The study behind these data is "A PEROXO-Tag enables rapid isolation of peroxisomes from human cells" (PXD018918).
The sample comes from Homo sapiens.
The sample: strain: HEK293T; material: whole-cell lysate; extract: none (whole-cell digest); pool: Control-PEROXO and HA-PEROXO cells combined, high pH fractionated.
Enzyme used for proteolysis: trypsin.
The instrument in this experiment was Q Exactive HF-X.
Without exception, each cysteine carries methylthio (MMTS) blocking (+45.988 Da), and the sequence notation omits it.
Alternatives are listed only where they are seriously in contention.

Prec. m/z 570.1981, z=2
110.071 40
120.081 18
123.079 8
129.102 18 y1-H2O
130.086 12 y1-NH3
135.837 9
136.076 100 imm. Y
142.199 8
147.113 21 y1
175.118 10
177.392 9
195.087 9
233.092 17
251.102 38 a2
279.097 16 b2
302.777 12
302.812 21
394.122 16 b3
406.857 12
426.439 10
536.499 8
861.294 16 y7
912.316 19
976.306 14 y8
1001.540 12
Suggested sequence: YDDM(+15.99)ATCMK
Conf.: low
Runners-up: YDDMATCM(+15.99)K [very low]
Positional isomers that this scan does not fully resolve.
Species: Homo sapiens; Measured neutral mass: 1138.382 Da